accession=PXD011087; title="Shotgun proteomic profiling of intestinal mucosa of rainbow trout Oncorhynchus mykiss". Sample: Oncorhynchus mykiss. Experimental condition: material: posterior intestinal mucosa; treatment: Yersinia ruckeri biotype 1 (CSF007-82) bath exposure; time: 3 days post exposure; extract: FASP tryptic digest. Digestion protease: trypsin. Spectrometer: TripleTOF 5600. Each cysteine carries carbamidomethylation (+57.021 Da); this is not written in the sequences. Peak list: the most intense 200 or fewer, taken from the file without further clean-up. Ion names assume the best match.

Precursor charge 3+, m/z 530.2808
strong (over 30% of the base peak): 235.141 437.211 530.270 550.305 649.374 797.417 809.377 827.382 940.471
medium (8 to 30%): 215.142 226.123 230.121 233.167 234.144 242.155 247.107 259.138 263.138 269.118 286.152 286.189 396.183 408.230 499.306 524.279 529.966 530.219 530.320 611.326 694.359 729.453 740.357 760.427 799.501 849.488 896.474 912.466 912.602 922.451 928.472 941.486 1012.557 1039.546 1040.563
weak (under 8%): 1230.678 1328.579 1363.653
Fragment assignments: 286.152 b2, 437.211 y3, 524.279 prec-H2O+++, 550.305 y4, 611.326 b5, 649.374 y5, 740.357 b6, 809.377 b7-H2O, 827.382 b7, 849.488 y7, 922.451 b8-H2O, 940.471 b8, 1039.546 b9
Matches:
- ERPVEESLVLFDR	99%
Modifications: none
Formula: C70H113N19O23
Calculated mass: 1587.8257 Da
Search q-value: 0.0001
From protein: Glutamine--tRNA ligase (qars1, A0A060X623)
Residues: 373-385
Organism: Oncorhynchus mykiss
Measured neutral mass: 1587.821 Da
Order not shown by the fragments: E1-R2, P3-E5, F11-R13